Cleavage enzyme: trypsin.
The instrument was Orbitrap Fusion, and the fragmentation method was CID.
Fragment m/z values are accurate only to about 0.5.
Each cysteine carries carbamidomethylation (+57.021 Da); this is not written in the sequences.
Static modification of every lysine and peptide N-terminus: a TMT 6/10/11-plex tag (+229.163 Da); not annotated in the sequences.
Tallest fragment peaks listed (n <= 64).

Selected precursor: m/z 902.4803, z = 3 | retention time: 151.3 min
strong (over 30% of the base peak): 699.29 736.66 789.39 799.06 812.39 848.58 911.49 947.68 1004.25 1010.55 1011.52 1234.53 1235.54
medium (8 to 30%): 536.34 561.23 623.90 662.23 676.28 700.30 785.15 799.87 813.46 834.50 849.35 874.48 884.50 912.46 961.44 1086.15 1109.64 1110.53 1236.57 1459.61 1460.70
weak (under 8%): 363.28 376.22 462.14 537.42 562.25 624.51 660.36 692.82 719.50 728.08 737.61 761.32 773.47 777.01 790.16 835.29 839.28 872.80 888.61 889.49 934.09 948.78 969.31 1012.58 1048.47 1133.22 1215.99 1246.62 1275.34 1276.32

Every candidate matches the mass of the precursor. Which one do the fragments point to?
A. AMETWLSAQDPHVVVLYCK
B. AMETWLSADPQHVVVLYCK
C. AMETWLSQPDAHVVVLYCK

Option B, AMETWLSADPQHVVVLYCK. The b and y ions that match come to 19 for A, 21 for B and 19 for C.

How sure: 99%
Fragment matches: 376.22 (y1); 536.34 (y2); 537.42 (y2 isotope); 561.23 (b3); 562.25 (b3 isotope); 623.90 (y8^2+); 662.23 (b4); 699.29 (y3); 700.30 (y3 isotope); 736.66 (y10^2+); 799.06 (b12^2+); 812.39 (y4); 813.46 (y4 isotope); 848.58 (b13^2+); 872.80 (y13^2+); 911.49 (y5); 912.46 (y5 isotope); 947.68 (b15^2+); 961.44 (b6); 1004.25 (b16^2+); 1010.55 (y6); 1011.52 (y6 isotope); 1048.47 (b7); 1109.64 (y7); 1110.53 (y7 isotope); 1234.53 (b9); 1235.54 (b9 isotope); 1246.62 (y8); 1459.61 (b11); 1460.70 (b11 isotope)